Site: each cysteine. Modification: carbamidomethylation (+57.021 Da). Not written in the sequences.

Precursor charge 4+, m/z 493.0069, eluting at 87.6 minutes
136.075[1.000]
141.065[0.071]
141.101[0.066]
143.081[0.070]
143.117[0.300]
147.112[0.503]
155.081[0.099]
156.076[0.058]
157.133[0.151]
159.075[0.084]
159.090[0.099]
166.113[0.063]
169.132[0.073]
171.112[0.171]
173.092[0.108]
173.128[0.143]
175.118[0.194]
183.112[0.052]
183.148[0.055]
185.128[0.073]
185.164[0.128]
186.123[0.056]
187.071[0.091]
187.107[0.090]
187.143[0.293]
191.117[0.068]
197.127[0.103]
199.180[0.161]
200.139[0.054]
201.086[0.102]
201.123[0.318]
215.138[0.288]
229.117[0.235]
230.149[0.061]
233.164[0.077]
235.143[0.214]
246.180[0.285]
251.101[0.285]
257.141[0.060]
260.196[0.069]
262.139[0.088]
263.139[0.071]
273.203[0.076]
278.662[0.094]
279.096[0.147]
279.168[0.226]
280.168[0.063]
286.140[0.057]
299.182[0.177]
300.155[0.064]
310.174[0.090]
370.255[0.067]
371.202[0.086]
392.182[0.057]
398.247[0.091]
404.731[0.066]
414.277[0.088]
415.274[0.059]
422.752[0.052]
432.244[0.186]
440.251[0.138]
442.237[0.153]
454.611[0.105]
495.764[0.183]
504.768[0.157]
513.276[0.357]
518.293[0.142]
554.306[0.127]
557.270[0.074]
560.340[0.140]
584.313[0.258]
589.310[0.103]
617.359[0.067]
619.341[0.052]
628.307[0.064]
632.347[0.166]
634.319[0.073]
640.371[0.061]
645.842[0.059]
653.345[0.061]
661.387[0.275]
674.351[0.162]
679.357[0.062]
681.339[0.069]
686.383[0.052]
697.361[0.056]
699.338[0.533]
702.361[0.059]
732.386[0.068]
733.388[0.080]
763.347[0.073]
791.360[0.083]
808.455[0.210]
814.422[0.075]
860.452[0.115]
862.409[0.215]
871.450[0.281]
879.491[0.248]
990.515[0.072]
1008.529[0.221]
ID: AARVN[Deamidated]ADYVEAFTKGEVK (very high, 99%)
Mods: deamidation on N5
Elemental formula: C87H137N23O29
Precursor error: +1.6 ppm
Intensity explained: 57%
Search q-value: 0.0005
Observed mass: 1967.998 Da
Order taken from the database: G15-E16
Peak assignments: immonium Y at 136.075, b2 at 143.081, y1 at 147.112, int N[Deamidated]A-CO at 159.075, int EA-CO at 173.092, int KG at 186.123, int N[Deamidated]A at 187.071, b4-NH3²⁺ at 191.117, int EA at 201.086, int VE-CO at 201.123, int VE at 229.117, int TK at 230.149, int YV-CO at 235.143, y2 at 246.180, int DY-CO at 251.101, b5²⁺ at 257.141, int YV at 263.139, int DY at 279.096, int VN[Deamidated]A at 286.140, b3 at 299.182, int VEA at 300.155, a4 at 370.255, int RVN[Deamidated] at 371.202, int YVE at 392.182, b4 at 398.247, y7²⁺ at 404.731, y4 at 432.244, y8²⁺ at 440.251, int ARVN[Deamidated] at 442.237, y9-H2O²⁺ at 495.764, y9²⁺ at 504.768, b5 at 513.276, y10²⁺ at 554.306, y5 at 560.340, b6 at 584.313, y6 at 661.387, b7-H2O at 681.339, b7 at 699.338, y7 at 808.455, b8 at 862.409, y8 at 879.491, y9-H2O at 990.515, y9 at 1008.529

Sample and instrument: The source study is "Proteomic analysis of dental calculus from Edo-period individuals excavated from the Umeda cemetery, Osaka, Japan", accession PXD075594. Conditions of this sample: organism: Homo sapiens; material: dental calculus (archaeological). Proteins were proteolysed with trypsin. Spectra were recorded on Q Exactive Plus using HCD fragmentation.